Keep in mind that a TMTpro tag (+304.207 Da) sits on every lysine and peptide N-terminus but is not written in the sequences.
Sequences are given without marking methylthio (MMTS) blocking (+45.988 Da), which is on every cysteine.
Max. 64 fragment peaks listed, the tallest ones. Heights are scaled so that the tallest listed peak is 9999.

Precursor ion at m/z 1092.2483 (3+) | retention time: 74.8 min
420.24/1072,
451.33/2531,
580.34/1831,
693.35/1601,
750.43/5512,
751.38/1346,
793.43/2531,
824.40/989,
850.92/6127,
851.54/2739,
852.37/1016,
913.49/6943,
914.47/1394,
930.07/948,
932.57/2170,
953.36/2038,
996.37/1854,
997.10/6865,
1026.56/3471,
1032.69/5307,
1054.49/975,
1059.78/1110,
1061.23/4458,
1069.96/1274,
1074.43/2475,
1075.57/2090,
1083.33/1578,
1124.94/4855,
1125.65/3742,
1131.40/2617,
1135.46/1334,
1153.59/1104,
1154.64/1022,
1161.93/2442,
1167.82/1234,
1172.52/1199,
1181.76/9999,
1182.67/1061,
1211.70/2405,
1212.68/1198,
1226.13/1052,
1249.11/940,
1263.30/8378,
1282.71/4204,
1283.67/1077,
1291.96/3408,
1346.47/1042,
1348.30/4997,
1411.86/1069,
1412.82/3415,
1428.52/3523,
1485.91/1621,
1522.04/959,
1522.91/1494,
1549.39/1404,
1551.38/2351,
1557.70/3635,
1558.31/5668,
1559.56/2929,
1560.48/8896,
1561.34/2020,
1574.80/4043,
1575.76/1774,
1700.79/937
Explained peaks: 1181.76 = b15++; 1263.30 = b16++; 913.49 = y5; 997.10 = b11++; 850.92 = b9++; 750.43 = y4; 1032.69 = b12++; 1348.30 = b18++; 1124.94 = b14++; 1061.23 = b13++; 1282.71 = y9; 1574.80 = y11; 1428.52 = y19++; 1026.56 = y6; 1412.82 = b19++; 1291.96 = b17++; 451.33 = y1; 793.43 = b8++; 1161.93 = y15++; 1211.70 = y8; 932.57 = b10++; 953.36 = b5; 580.34 = y2; 1575.76 = y11 13C; 693.35 = y3; 914.47 = y5 13C; 751.38 = y4 13C; 1135.46 = b7-H2O; 1172.52 = b15-H2O++; 1212.68 = y8 13C; 1153.59 = b7; 1283.67 = y9 13C; 420.24 = b1; 1411.86 = y10; 1226.13 = y16++; 1154.64 = y7; 824.40 = b4; 1054.49 = b6; 1700.79 = b9
Candidate peptides:
1. DFQEETVKDYEAGQLYGLEK	secure
Formula: C129[13C]21H231N27[15N]6O47
Theoretical neutral mass: 3273.7227 Da
Intensity explained: 68%
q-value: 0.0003
Neutral mass: 3273.723 Da

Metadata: Species: Homo sapiens. The study used BioID proximity labelling to identify proteins near the receptor tyrosine kinase ALK in neuroblastoma cells. Cells expressing inducible ALK-BirA* fusions were stimulated with ALKAL ligands with or without the ALK inhibitor lorlatinib. Biotinylated proteins were pulled down and quantified by TMT multiplexing. Recorded for this sample: strain: neuroblastoma cell line expressing inducible ALK-BirA*; material: cells; extract: streptavidin pull-down of biotinylated proteins. The enzyme used for digestion was trypsin. Tandem mass spectra were obtained on Orbitrap Fusion Lumos by means of CID fragmentation. Low-resolution MS/MS; allow 0.5 m/z on fragment masses.